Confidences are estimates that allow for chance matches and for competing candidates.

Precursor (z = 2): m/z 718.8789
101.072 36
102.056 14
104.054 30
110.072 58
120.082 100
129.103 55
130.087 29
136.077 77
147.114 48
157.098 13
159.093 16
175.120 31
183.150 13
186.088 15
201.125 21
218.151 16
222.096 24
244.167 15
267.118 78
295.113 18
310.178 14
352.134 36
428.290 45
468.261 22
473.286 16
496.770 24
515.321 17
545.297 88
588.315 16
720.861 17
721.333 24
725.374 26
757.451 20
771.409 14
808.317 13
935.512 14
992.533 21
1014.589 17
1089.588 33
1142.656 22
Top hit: MYGASGIELSPLAK
Reliability: 99%
Next best: none found
Modified residues: none | Elemental formula: C64H105N15O20S | Mass error: +3.6 ppm | Matched intensity: 45% | Protein match: Mis12p (MIS12, A0A1D8PRL4) | Location: 924-937 | Protein's organism: Candida albicans | Measured neutral mass: 1435.743 Da
Fragment ions: 267.118 = a2 | 136.077 = imm. Y | 129.103 = y1-H2O | 147.114 = y1 | 428.290 = y4 | 352.134 = b3 | 104.054 = imm. M | 130.087 = y1-NH3 | 1142.656 = y12 | 201.125 = y2-NH3 | 757.451 = y7 | 295.113 = b2 | 1014.589 = y10 | 515.321 = y5 | 218.151 = y2 | 102.056 = imm. E

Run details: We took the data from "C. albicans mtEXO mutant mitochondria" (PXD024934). Sample organism: Candida albicans. Sample details: material: isolated mitochondria; extract: FASP trypsin digest. For digestion, trypsin was used. Which instrument and fragmentation? LTQ Orbitrap Elite and HCD.